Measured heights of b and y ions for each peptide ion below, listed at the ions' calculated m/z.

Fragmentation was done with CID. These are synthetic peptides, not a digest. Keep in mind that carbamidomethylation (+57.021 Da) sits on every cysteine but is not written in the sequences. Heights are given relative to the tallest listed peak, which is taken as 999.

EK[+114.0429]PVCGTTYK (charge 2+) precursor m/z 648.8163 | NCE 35
Mz: 310.176, rel: 10, ion: y2
Mz: 372.188, rel: 120, ion: b2
Mz: 411.224, rel: 20, ion: y3
Mz: 463.226, rel: 20, ion: y8(2+)
Mz: 512.271, rel: 10, ion: y4
Mz: 569.293, rel: 80, ion: y5
Mz: 584.295, rel: 20, ion: y9(2+)
Mz: 729.324, rel: 140, ion: y6
Mz: 828.392, rel: 10, ion: y7
Mz: 925.445, rel: 999, ion: y8

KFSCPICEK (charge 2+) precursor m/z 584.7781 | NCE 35
Mz: 276.155, rel: 130, ion: y2
Mz: 310.647, rel: 10, ion: b5(2+)
Mz: 363.203, rel: 30, ion: b3
Mz: 403.680, rel: 20, ion: y6(2+)
Mz: 436.186, rel: 210, ion: y3
Mz: 447.196, rel: 10, ion: y7(2+)
Mz: 511.725, rel: 40, ion: b8(2+)
Mz: 520.731, rel: 70, ion: y8(2+)
Mz: 523.233, rel: 80, ion: b4
Mz: 549.270, rel: 30, ion: y4
Mz: 646.323, rel: 400, ion: y5
Mz: 733.370, rel: 150, ion: b6
Mz: 806.354, rel: 170, ion: y6
Mz: 893.401, rel: 939, ion: b7
Mz: 1022.443, rel: 210, ion: b8
Mz: 1040.454, rel: 999, ion: y8

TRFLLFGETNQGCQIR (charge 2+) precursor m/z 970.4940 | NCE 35
Mz: 288.203, rel: 54, ion: y2
Mz: 405.224, rel: 108, ion: b3
Mz: 416.262, rel: 81, ion: y3
Mz: 482.766, rel: 81, ion: b8(2+)
Mz: 488.735, rel: 27, ion: y8(2+)
Mz: 518.309, rel: 162, ion: b4
Mz: 553.256, rel: 135, ion: y9(2+)
Mz: 576.292, rel: 135, ion: y4
Mz: 581.767, rel: 108, ion: y10(2+)
Mz: 590.311, rel: 54, ion: b10(2+)
Mz: 631.393, rel: 459, ion: b5
Mz: 633.314, rel: 351, ion: y5
Mz: 654.341, rel: 54, ion: b11(2+)
Mz: 655.301, rel: 108, ion: y11(2+)
Mz: 711.843, rel: 81, ion: y12(2+)
Mz: 761.372, rel: 270, ion: y6
Mz: 762.867, rel: 108, ion: b13(2+)
Mz: 768.385, rel: 162, ion: y13(2+)
Mz: 778.461, rel: 324, ion: b6
Mz: 826.896, rel: 81, ion: b14(2+)
Mz: 835.482, rel: 567, ion: b7
Mz: 875.415, rel: 351, ion: y7
Mz: 883.438, rel: 189, ion: b15(2+)
Mz: 919.970, rel: 135, ion: y15(2+)
Mz: 964.525, rel: 324, ion: b8
Mz: 976.463, rel: 297, ion: y8
Mz: 1065.573, rel: 108, ion: b9
Mz: 1105.505, rel: 189, ion: y9
Mz: 1162.527, rel: 999, ion: y10
Mz: 1179.616, rel: 162, ion: b10
Mz: 1307.674, rel: 324, ion: b11
Mz: 1309.595, rel: 918, ion: y11
Mz: 1364.696, rel: 135, ion: b12
Mz: 1422.679, rel: 378, ion: y12
Mz: 1524.726, rel: 54, ion: b13
Mz: 1535.763, rel: 216, ion: y13
Mz: 1652.785, rel: 81, ion: b14
Mz: 1682.832, rel: 351, ion: y14
Mz: 1765.869, rel: 216, ion: b15

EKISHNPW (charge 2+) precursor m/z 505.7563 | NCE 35
Mz: 205.097, rel: 130, ion: y1
Mz: 258.145, rel: 40, ion: b2
Mz: 302.150, rel: 999, ion: y2
Mz: 355.185, rel: 30, ion: b6(2+)
Mz: 371.229, rel: 140, ion: b3
Mz: 377.188, rel: 30, ion: y6(2+)
Mz: 403.711, rel: 90, ion: b7(2+)
Mz: 416.193, rel: 230, ion: y3
Mz: 441.235, rel: 170, ion: y7(2+)
Mz: 458.261, rel: 50, ion: b4
Mz: 553.252, rel: 90, ion: y4
Mz: 595.320, rel: 170, ion: b5
Mz: 640.284, rel: 250, ion: y5
Mz: 709.363, rel: 480, ion: b6
Mz: 753.368, rel: 390, ion: y6
Mz: 806.416, rel: 50, ion: b7
Mz: 881.463, rel: 20, ion: y7